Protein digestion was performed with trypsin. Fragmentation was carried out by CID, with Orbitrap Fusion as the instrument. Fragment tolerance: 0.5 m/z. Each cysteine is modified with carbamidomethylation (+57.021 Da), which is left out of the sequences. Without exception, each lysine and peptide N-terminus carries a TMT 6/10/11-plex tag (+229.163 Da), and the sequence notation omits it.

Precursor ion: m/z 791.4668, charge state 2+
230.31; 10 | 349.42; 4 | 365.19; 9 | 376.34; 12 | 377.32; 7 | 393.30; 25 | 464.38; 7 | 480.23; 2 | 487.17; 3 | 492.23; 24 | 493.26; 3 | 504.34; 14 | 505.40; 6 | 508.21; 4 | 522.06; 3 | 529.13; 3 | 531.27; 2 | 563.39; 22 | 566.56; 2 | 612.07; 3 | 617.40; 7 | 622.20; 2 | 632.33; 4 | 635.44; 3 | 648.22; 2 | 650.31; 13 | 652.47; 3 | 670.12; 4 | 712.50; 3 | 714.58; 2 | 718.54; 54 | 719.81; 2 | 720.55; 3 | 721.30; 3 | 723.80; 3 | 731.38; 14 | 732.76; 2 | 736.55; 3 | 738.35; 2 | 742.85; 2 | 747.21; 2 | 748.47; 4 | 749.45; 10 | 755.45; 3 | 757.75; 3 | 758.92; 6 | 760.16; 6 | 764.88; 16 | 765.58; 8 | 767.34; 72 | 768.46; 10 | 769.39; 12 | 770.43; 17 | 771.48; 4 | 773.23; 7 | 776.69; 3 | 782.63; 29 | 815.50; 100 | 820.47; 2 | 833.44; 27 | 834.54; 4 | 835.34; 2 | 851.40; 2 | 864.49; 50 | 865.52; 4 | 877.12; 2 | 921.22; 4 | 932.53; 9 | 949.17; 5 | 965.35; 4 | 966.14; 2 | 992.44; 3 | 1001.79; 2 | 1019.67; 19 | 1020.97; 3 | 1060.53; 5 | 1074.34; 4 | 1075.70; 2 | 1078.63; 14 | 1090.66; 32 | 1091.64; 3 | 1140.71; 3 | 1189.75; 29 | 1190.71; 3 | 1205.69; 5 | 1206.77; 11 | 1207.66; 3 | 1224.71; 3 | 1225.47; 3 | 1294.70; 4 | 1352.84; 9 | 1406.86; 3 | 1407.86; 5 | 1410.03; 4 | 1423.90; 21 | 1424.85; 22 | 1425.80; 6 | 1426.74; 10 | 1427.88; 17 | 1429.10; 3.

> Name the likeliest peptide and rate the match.
YVASVDTLQK
Confidence: 99%

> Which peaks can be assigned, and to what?
y1 376.34
y2 504.34
y3 617.40
y4 718.54
y5 833.44
y6 932.53
y7 1019.67
y8 1090.66
y9 1189.75
b1 393.30
b2 492.23
b3 563.39
b4 650.31
b5 749.45
b6 864.49
b8 1078.63
b9 1206.77
y5-H2O 815.50
b4-H2O 632.33
b5-H2O 731.38
b8-H2O 1060.53
a1 365.19
a2 464.38
parent-H2O^2 782.63
b2 13C 493.26
y2 13C 505.40
y5 13C 834.54
b6 13C 865.52
y8 13C 1091.64
y9 13C 1190.71
b9 13C 1207.66